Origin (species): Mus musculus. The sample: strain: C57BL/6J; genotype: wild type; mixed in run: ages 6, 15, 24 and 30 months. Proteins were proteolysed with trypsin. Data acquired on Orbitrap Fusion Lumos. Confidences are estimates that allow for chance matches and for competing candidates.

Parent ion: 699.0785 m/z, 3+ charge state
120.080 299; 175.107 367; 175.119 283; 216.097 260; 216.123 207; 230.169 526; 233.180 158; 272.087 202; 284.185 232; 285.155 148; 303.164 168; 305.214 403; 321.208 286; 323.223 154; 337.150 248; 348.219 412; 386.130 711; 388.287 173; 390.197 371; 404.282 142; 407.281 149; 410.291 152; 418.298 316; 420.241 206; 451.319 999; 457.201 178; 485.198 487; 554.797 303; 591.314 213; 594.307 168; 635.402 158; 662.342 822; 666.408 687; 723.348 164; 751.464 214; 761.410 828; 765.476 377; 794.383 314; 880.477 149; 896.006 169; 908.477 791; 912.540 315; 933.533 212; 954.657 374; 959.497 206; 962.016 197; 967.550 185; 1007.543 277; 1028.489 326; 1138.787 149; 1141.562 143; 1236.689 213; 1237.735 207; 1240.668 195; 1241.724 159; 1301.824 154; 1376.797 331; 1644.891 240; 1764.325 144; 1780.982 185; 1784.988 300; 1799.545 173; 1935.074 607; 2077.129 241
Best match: [TMTpro]-SSDEAYAIAK[TMTpro]K[TMTpro]
Certainty: very high
Mods: a TMTpro tag on the N-terminus, a TMTpro tag on K10 and a TMTpro tag on K11
Error: -0.3 ppm
Intensity explained: 19%
Cleavages seen: 7 of 10
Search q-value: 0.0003
From protein: Succinate--CoA ligase [ADP-forming] subunit beta, mitochondrial (Sucla2, Q9Z2I9)
Position in protein: 79-89
Order taken from the database: S1-D3, A9-K10
Assigned peaks: 305.214: cleaved tag, 451.319: y1, 594.307: b3, 723.348: b4, 751.464: y8^2, 794.383: b5, 954.657: y3, 1028.489: b7, 1138.787: y5, 1141.562: b8, 1301.824: y6, 1644.891: b10